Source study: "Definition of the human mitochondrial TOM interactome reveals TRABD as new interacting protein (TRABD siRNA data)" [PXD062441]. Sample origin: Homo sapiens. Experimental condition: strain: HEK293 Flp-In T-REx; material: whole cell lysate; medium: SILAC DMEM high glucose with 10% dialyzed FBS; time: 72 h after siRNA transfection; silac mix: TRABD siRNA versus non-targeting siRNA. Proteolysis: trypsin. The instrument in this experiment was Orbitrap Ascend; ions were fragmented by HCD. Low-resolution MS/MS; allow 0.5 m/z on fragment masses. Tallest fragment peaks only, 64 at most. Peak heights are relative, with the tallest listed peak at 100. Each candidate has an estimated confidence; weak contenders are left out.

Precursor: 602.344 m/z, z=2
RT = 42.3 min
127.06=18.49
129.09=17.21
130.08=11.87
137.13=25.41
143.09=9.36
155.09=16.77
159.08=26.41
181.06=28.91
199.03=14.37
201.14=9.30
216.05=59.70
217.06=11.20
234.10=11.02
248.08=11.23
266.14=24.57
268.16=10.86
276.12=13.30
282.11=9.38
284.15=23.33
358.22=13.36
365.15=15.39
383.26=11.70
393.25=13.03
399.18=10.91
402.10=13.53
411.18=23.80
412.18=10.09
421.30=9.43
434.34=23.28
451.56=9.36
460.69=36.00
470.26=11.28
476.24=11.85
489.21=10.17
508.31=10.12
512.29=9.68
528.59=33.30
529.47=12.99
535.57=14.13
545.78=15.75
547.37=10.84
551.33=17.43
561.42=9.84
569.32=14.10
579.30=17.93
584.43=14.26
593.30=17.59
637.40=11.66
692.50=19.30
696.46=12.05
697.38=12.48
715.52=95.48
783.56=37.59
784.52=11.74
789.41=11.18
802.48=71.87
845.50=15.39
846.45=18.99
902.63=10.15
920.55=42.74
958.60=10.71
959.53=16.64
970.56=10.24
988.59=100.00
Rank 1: LGIHSALLDEK(+8.01)
Confidence: 0.99
PTMs: a heavy SILAC label on K11; Theoretical neutral mass: 1202.6750 Da; Cleavages seen: 7 of 10; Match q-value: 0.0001; Observed mass: 1202.673 Da; Order taken from the database: G2-H4, D9-E10
Ions assigned: {"137.13": "y1-H2O+", "143.09": "a2+", "155.09": "y1+", "266.14": "y2-H2O+ or b3-H2O+", "284.15": "y2+ or b3+", "393.25": "a4+", "399.18": "y3+", "421.30": "b4+", "460.69": "y8++ or b9++", "508.31": "b5+", "512.29": "y4+", "545.78": "y10++", "579.30": "b6+", "593.30": "precursor-H2O++", "692.50": "b7+", "696.46": "y6+", "783.56": "y7+", "784.52": "y7+ 13C", "920.55": "y8+ or b9+"}